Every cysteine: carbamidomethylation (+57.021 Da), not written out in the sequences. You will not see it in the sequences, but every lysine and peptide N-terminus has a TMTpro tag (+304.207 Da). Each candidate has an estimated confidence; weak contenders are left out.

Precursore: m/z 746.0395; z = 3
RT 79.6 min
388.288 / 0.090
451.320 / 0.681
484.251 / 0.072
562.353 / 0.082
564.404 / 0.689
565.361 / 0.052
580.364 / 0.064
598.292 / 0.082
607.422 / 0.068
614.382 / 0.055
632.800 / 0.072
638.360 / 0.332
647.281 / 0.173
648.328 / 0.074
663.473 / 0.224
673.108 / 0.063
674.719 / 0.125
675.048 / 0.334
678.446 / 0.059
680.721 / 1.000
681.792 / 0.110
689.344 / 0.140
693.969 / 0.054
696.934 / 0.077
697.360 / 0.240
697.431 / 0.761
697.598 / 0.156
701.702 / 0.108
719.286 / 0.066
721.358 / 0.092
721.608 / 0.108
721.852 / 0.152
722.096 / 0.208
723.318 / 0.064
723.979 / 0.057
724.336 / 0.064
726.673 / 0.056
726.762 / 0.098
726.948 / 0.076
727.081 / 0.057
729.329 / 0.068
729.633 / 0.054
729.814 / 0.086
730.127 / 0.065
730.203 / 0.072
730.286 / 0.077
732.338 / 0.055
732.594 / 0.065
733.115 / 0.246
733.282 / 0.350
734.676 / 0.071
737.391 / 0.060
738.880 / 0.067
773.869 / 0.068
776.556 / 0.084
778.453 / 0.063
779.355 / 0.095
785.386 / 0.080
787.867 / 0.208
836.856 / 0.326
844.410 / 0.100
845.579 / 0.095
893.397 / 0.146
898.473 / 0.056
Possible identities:
1. NNDHLS[Phospho]NNS[Phospho]LVLK, probability 99%
PTMs: phosphorylation on S6 and phosphorylation on S9
Precursor error: +0.9 ppm
Matched intensity: 33%
Bonds covered: 8 of 12
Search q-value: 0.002
Source protein: Putative E3 ubiquitin-protein ligase protein PFF1365c (PFF1365c, C6KTB7)
Ion assignments: y1 = 451.320; y2 = 564.404; y3 = 663.473; y4 = 776.556; b3 = 648.328; b4 = 785.386; b5 = 898.473; b8(2+) = 647.281; b11(2+) = 836.856; b12(2+) = 893.397; y5-H3PO4 = 845.579; b6-H3PO4(2+) = 484.251; b8-H3PO4(2+) = 598.292; b9-H3PO4(2+) = 681.792; b11-H3PO4(2+) = 787.867; b12-H3PO4(2+) = 844.410

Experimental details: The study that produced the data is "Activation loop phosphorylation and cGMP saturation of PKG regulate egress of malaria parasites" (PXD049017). Sample source (organism): Plasmodium falciparum 3D7. The sample: strain: 3D7; material: schizonts; treatment: compound 2 for 2 h then washout for 15 min; extract: phosphopeptides (SMOAC TiO2 and Fe-NTA), high pH reversed-phase fraction; tmt mix: PKG-GFP control, pkg T695A and pkg T695E lines (rapamycin treated), 3 biological x 2 technical replicates; fraction: 4. Proteins were proteolysed with trypsin. Instrument = Orbitrap Eclipse; fragmentation = CID.